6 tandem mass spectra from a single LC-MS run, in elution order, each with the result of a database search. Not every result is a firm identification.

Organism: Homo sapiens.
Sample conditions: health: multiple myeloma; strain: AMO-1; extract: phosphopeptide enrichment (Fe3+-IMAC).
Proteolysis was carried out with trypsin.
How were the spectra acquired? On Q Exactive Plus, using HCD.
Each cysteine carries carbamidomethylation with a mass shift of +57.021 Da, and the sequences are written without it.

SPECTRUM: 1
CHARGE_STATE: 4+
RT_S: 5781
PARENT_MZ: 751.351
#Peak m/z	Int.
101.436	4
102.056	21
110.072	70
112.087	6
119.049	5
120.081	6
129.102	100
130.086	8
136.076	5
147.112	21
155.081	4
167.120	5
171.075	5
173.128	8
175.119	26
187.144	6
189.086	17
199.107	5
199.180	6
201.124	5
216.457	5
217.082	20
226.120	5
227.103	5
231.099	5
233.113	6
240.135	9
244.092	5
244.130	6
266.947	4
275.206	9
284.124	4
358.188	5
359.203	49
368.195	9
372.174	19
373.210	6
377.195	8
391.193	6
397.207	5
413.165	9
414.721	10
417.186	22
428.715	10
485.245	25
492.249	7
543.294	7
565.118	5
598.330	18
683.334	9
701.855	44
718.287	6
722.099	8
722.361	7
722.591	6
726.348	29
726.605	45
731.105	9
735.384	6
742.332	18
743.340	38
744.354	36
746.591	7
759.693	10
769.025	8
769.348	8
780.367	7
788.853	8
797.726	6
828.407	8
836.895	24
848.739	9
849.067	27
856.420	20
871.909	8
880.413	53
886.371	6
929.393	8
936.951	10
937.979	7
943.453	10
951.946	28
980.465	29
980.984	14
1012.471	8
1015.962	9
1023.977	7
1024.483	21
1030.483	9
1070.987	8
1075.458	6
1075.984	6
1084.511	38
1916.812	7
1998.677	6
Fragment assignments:
175.119: y1 +R
359.203: y3 +PS
417.186: y7++
929.393: y16++
358.188: b4
743.340: b8
372.174: b8++
856.420: b9 +L
428.715: b9++
943.453: b10 +S
1030.483: b11 +S
951.946: b19++
1015.962: b20++ +Q
1084.511: b21++ +H
769.025: b22+++ +H
485.245: y5-H3PO4
598.330: y6-H3PO4
735.384: y7-H3PO4
368.195: y7-H3PO4++
744.354: y13-H3PO4++
836.895: y15-H3PO4++
880.413: y16-H3PO4++
936.951: y17-H3PO4++
980.465: y18-H3PO4++
1023.977: y19-H3PO4++
1012.471: b11-H2O
1075.984: b21-NH3++
726.348: prec-H3PO4++++
746.591: prec-NH3++++
173.128: LS-CO internal
189.086: SE-CO internal
201.124: LS internal
217.082: SE internal
244.092: DQ internal
102.056: immonium E
110.072: immonium H
112.087: immonium R-NH3
726.605: prec-H3PO4++++ iso1
1024.483: y19-H3PO4++ iso1
Call: GGSRPSSNLSSLSNASERDQHHLGS(+79.97)PSR with an M+2 precursor, probability 0.99
Modified residues: phosphorylation on S25 | Theoretical neutral mass: 2999.3595 Da | Bonds covered: 12 of 27 | Organism: Homo sapiens | Order not fixed by the main ion series: G1-R4, P5-N8, S13-D19, L23-S25, P26-S27

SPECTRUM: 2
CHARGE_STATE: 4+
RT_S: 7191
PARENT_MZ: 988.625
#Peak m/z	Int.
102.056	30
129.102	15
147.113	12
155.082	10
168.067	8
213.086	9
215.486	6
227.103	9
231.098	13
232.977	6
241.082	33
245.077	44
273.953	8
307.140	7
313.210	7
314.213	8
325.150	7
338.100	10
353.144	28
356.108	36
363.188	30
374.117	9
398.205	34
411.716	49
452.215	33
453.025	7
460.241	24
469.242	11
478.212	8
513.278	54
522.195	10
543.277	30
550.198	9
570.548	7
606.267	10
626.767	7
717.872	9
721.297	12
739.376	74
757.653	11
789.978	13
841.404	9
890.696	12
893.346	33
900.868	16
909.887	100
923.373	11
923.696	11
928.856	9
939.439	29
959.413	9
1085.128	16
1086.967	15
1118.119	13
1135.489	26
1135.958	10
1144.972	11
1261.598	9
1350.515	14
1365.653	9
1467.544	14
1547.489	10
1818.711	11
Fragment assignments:
147.113: y1 +K
363.188: y3 +SE
478.212: y4 +D
606.267: y5 +Q
721.297: y6 +D
893.346: y8 +GD
1350.515: y12
909.887: y17++
959.413: y18++ +V
1135.958: y21++ +GS(+79.97)E
789.978: y22+++ +P
374.117: b3 +EED
129.102: y1-H2O
900.868: y17-H2O++
1086.967: y21-H3PO4++
1135.489: y22-H3PO4++
241.082: b2-H2O
356.108: b3-H2O
102.056: a1
231.098: a2
469.242: PGDKA internal
Call: EEDEPEERSGDET(+79.97)PGS(+79.97)EVPGDKAAEEQGDDQDSEK with an M+1 precursor, probability 0.45; alternatively EEDEPEERS(+79.97)GDETPGS(+79.97)EVPGDKAAEEQGDDQDSEK with an M+1 precursor, probability 0.40; alternatively EEDEPEERS(+79.97)GDET(+79.97)PGSEVPGDKAAEEQGDDQDSEK with an M+1 precursor, probability 0.05
The peaks do not settle the modification site.
Organism: Homo sapiens

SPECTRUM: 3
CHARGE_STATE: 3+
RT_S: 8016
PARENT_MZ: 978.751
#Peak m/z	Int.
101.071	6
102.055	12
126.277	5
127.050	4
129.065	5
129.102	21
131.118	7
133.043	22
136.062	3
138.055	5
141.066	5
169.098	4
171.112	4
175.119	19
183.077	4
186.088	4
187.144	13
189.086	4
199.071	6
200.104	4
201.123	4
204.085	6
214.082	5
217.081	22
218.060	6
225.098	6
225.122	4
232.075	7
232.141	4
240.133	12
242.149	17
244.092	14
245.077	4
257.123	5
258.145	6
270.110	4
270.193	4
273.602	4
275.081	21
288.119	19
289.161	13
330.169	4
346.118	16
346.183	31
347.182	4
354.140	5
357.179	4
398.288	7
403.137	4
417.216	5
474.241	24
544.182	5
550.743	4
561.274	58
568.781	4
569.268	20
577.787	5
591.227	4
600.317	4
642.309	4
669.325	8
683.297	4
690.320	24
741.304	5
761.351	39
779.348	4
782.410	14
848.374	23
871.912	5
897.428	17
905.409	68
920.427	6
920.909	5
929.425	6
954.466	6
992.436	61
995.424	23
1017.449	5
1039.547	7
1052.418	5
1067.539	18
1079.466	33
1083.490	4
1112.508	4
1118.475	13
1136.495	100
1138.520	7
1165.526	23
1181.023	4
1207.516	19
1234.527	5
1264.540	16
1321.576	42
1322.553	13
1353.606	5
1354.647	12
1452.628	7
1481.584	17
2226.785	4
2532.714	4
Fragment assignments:
175.119: y1 +R
232.141: y2 +G
289.161: y3 +G
346.183: y4 +G
417.216: y5 +A
474.241: y6 +G
561.274: y7 +S
690.320: y8 +E
761.351: y9 +A
848.374: y10 +S
905.409: y11 +G
992.436: y12 +S
1079.466: y13 +S
1136.495: y14 +G
1207.516: y15 +A
1264.540: y16 +G
1321.576: y17 +G
1481.584: y18 +C
741.304: y18++
242.149: b2 +LQ
357.179: b3 +D
600.317: b5 +SR
995.424: b8 +S(+79.97)LD
1165.526: b10 +GL
1452.628: b13 +SEA
1118.475: y14-H2O
225.122: b2-NH3
669.325: b6-H3PO4
782.410: b7-H3PO4
897.428: b8-H3PO4
954.466: b9-H3PO4
1067.539: b10-H3PO4
1234.527: b11-H2O
577.787: b11-H3PO4++
642.309: b12-H3PO4++
1354.647: b13-H3PO4
129.065: GA internal
171.112: GL internal
186.088: GGA internal
189.086: SE-CO internal
199.071: SE-H2O internal
201.123: LS internal
217.081: SE internal
218.060: CG internal
232.075: AC internal
240.133: GLS-H2O internal
244.092: QD internal
258.145: GLS internal
270.110: SEA-H2O internal
275.081: CGG internal
288.119: SEA internal
330.169: LSE internal
346.118: ACGG internal
101.071: immonium Q
102.055: immonium E
133.043: immonium C(cam)
Call: LQDSRS(+79.97)LDGLSEACGGAGSSGSAESGAGGGR with an M+1 precursor, probability 0.55; alternatively LQDS(+79.97)RSLDGLSEACGGAGSSGSAESGAGGGR with an M+1 precursor, probability 0.45
The peaks do not settle the modification site.
Organism: Homo sapiens

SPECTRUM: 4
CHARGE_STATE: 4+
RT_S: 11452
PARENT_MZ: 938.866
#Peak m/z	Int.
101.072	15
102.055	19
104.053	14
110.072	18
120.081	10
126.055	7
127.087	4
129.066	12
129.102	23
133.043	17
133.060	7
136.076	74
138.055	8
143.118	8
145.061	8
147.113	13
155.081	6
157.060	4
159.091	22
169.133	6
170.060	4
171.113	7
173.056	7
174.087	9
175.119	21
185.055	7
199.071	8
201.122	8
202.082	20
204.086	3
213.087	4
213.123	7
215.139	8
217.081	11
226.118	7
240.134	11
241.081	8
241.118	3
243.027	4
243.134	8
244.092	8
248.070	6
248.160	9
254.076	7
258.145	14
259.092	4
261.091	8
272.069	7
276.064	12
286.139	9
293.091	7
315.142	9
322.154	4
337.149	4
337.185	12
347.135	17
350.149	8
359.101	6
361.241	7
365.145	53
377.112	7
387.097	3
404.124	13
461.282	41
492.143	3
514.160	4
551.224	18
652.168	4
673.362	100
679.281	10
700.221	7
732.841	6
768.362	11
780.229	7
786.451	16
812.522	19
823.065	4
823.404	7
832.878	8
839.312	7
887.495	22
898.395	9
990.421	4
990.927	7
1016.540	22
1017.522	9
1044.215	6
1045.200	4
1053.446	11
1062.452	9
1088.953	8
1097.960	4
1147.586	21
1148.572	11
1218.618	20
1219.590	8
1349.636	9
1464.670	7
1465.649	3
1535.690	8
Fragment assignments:
175.119: y1 +R
461.282: y4 +GTK
673.362: y6 +PD
337.185: y6++
786.451: y7 +L
887.495: y8 +T
1016.540: y9 +E
1147.586: y10 +M
1218.618: y11 +A
1349.636: y12 +M
1464.670: y13 +D
732.841: y13++
1535.690: y14 +A
768.362: y14++
832.878: y15++ +E
898.395: y16++ +M
202.082: b2 +NS
365.145: b3 +Y
551.224: b4 +W
679.281: b5 +Q
839.312: b6 +C
990.421: y18-H3PO4++
1062.452: y20-H3PO4++
1097.960: y21-H3PO4++
185.055: b2-NH3
347.135: b3-H2O
174.087: a2
337.149: a3
129.066: AG internal
145.061: GS internal
173.056: DG internal
199.071: SE-H2O internal
213.087: PD internal
215.139: TL internal
217.081: SE internal
244.092: DQ internal
248.070: CS internal
261.091: ME internal
276.064: CD internal
315.142: WQ internal
322.154: YW-CO internal
350.149: YW internal
359.101: CSE-H2O internal
377.112: CSE internal
404.124: CDQ internal
101.072: immonium Q
102.055: immonium E
104.053: immonium M
133.043: immonium C(cam)
136.076: immonium Y
159.091: immonium W
990.927: y18-H3PO4++ iso1
Call: NSYWQCSECDQAGSS(+79.97)DMEADMAMETLPDGTKR with an M+2 precursor, probability 0.65; alternatively NSYWQCSECDQAGS(+79.97)SDMEADMAMETLPDGTKR with an M+2 precursor, probability 0.30
The peaks do not settle the modification site.
Organism: Homo sapiens

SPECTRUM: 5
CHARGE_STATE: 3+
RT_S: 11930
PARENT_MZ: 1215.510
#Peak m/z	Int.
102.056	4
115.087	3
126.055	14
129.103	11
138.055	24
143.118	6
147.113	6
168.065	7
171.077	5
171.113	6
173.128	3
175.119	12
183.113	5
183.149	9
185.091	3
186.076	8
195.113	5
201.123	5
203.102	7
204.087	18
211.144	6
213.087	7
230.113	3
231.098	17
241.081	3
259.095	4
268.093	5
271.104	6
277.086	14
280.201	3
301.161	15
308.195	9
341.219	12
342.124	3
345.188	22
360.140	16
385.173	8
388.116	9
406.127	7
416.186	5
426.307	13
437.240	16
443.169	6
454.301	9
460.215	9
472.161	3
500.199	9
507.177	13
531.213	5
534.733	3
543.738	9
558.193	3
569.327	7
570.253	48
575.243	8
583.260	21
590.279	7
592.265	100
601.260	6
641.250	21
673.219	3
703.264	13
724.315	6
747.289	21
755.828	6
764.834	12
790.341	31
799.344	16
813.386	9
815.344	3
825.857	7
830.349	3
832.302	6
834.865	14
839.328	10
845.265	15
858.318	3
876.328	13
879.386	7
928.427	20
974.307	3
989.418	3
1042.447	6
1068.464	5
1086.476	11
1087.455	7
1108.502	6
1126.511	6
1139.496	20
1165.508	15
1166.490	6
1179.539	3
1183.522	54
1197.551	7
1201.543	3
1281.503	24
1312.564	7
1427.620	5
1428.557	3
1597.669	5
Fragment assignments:
175.119: y1 +R
342.124: y2 +S(+79.97)
443.169: y3 +T
558.193: y4 +D
673.219: y5 +D
845.265: y7 +GD
974.307: y8 +E
1281.503: y11 +PPL
641.250: y11++
1428.557: y12 +M(+15.99)
171.113: b2 +LG
341.219: b4 +LG
454.301: b5 +I
569.327: b6 +D
813.386: b8 +ED
928.427: b9 +D
1126.511: b11 +PT
1197.551: b12 +A
1312.564: b13 +D
1427.620: b14 +D
345.188: y3-H3PO4
460.215: y4-H3PO4
575.243: y5-H3PO4
747.289: y7-H3PO4
876.328: y8-H3PO4
989.418: y9-H3PO4
1086.476: y10-H3PO4
543.738: y10-H3PO4++
1183.522: y11-H3PO4
592.265: y11-H3PO4++
1108.502: b11-H2O
1179.539: b12-H2O
1597.669: b16-H2O
143.118: a2
426.307: a5
173.128: VT-CO internal
183.113: VT-H2O internal
183.149: PL-CO internal
185.091: DP-CO internal
195.113: PP internal
201.123: VT internal
203.102: TE-CO internal
211.144: PL internal
213.087: DP internal
230.113: SAA internal
231.098: TE internal
277.086: EM(+15.99) internal
308.195: PPL internal
360.140: TEE internal
385.173: DPTA internal
388.116: EEM(+15.99)-H2O internal
406.127: EEM(+15.99) internal
437.240: PPLE internal
500.199: PTADD internal
507.177: TEEM(+15.99) internal
102.056: immonium E
Call: LGLGIDEDDPTADDTSAAVTEEM(+15.99)PPLEGDDDTS(+79.97)R with an M+1 precursor, probability 0.70; alternatively LGLGIDEDDPTADDTSAAVTEEM(+15.99)PPLEGDDDT(+79.97)SR with an M+1 precursor, probability 0.25
The peaks do not settle the modification site.
Organism: Homo sapiens

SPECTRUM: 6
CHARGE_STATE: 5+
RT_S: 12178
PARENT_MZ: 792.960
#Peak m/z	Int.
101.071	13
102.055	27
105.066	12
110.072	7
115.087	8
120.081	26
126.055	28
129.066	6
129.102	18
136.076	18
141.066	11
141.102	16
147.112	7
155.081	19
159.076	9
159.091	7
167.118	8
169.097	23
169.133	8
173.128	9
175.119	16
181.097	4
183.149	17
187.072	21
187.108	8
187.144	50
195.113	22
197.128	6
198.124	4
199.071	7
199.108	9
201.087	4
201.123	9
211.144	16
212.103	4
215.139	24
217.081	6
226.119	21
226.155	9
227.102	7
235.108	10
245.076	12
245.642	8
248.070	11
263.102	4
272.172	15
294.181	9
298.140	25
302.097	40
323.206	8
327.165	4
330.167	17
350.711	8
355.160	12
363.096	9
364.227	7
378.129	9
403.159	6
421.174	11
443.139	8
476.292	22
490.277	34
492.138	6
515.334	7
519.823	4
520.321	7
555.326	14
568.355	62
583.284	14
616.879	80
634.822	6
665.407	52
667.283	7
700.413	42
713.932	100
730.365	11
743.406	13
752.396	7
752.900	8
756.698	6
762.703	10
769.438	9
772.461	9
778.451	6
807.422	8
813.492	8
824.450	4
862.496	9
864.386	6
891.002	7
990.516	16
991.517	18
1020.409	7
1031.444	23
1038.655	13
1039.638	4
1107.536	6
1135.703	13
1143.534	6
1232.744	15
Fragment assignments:
175.119: y1 +R
490.277: y4 +PAF
245.642: y4++
700.413: y6 +PL
350.711: y6++
813.492: y7 +L
1038.655: y9 +PK
519.823: y9++
1135.703: y10 +P
568.355: y10++
1232.744: y11 +P
616.879: y11++
665.407: y12++ +P
713.932: y13++ +P
476.292: y13+++
778.451: y14++ +E
862.496: y16++ +PA
891.002: y17++ +G
187.072: b2 +AD
302.097: b3 +D
1031.444: b9
769.438: y14-H2O++
159.076: a2
141.102: PA-CO internal
155.081: GP internal
167.118: PP-CO internal
169.097: PA internal
169.133: PV-CO internal
183.149: LP-CO internal
195.113: PP internal
197.128: PV internal
199.108: EP-CO internal
201.087: AE internal
211.144: LP internal
217.081: DE-CO internal
226.119: GPA internal
226.155: PK internal
227.102: EP internal
235.108: DF-CO internal
245.076: DE internal
263.102: DF internal
298.140: PAE internal
323.206: PPK internal
355.160: EGPA internal
378.129: DDF internal
583.284: PVRDD internal
102.055: immonium E
120.081: immonium F
520.321: y9++ iso1
Call: ADDFPVRDDPS(+79.97)DVT(+79.97)DEDEGPAEPPPPPKLPLPAFR with an M+2 precursor, probability 0.90
Modified residues: phosphorylation on S11 and phosphorylation on T14 | Theoretical neutral mass: 3957.7387 Da | Bonds covered: 15 of 34 | Organism: Homo sapiens | Order not fixed by the main ion series: A1-D2, F4-D9, P10-E18, P20-A21, P27-K28, P30-L31, P32-F34